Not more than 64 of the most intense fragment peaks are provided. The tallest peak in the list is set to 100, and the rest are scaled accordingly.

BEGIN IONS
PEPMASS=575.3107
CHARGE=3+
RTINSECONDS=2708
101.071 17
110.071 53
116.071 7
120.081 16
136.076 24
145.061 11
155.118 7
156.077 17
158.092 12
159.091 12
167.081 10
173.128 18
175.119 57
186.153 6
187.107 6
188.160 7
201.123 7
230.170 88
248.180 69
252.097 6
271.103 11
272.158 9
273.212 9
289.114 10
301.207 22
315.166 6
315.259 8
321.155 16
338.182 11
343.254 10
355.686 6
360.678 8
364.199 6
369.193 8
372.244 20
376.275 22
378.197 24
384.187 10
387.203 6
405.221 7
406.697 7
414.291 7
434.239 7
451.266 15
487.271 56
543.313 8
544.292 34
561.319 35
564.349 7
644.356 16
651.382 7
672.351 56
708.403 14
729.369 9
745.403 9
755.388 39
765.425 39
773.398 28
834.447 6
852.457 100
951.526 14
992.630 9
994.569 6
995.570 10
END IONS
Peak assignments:
mz,ion
175.119,y1
338.182,y2
451.266,y3
564.349,y4
651.382,y5
708.403,y6
765.425,y7
852.457,y8
951.526,y9
301.207,b1
372.244,b2
487.271,b3
544.292,b4
672.351,b5
773.398,b6
158.092,y1-NH3
321.155,y2-NH3
434.239,y3-NH3
834.447,y8-H2O
755.388,b6-H2O
273.212,a1
644.356,a5
745.403,a6
145.061,int SG
173.128,int TV-CO
187.107,int VS
201.123,int TV
289.114,int SGGS
315.166,int GGSI
101.071,Imm-Q
136.076,Imm-Y
230.170,tag ion
Leading candidate: [+229.1629]-AADGQTVSGGSILYR
Confidence: 99%
Modified residues: a TMT 6/10/11-plex tag on the N-terminus | Formula: C71[13C]4H123N20[15N]O25 | Calculated mass: 1722.9104 Da | Precursor error: -0.0 ppm | Matched intensity: 64% | Measured neutral mass: 1722.910 Da

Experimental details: Cleaved with trypsin. For these measurements the instrument was Q Exactive and fragmentation was done by HCD.